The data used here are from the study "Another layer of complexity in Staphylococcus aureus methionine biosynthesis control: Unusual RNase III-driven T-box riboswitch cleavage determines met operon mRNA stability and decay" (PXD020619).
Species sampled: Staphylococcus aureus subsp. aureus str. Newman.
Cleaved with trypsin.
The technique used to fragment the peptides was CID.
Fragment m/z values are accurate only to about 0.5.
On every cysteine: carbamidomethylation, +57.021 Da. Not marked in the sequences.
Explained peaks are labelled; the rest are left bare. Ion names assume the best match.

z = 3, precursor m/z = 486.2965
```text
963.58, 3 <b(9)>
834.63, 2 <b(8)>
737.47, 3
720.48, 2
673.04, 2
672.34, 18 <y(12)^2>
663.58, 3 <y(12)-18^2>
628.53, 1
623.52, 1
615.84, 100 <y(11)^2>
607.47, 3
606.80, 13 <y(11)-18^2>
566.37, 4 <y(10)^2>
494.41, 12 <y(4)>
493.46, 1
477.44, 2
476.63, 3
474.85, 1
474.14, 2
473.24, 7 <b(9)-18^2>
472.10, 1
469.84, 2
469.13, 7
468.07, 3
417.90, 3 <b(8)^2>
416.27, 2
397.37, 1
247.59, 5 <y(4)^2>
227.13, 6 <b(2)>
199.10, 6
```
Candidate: ILVR(+10.01)PSGTEPLVR(+10.01)
Confidence in the match: 0.99
Lower-ranked matches: n/a
Elemental formula: C52[13C]12H113N11[15N]8O18 | Theoretical neutral mass: 1455.8676 Da | Precursor error: +0.0 ppm | Share of listed intensity explained: 80% | Bond coverage: 5 of 12 | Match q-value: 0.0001 | Taxon: Staphylococcus aureus | Measured neutral mass: 1455.868 Da | Residues the ladder does not order: R4-T8, P10-R13